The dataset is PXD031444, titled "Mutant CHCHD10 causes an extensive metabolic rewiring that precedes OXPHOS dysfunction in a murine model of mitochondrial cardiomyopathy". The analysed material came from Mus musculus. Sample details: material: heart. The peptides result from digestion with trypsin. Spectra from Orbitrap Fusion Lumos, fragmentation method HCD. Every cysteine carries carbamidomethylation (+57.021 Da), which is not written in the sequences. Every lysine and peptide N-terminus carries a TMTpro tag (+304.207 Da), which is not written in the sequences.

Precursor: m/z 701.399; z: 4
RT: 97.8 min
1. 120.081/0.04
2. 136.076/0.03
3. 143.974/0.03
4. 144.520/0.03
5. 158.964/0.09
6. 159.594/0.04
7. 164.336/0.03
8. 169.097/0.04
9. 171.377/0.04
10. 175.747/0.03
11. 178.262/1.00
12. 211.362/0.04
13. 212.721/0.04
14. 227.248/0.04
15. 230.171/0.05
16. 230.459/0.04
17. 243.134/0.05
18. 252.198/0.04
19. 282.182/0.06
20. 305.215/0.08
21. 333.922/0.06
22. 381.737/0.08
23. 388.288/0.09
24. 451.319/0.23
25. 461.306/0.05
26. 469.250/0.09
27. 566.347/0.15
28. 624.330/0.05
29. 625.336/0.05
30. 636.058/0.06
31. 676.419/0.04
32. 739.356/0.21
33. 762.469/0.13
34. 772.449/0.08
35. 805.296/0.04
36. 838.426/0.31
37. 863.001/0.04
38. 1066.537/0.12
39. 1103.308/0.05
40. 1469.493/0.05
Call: FGDDVVEIIKDSNPVDK (prob. 0.99)
Elemental formula: C107[13C]21H207N23[15N]6O39 | Calculated mass: 2801.5633 Da | Matched intensity: 38% | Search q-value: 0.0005 | Observed mass: 2801.567 Da
Ions assigned: [(120.08, "F immonium"), (305.22, "whole tag"), (381.74, "y4²⁺"), (451.32, "y1"), (566.35, "y2"), (624.33, "b3"), (739.36, "b4"), (762.47, "y4"), (838.43, "b5"), (863.00, "b10²⁺"), (1066.54, "b7")]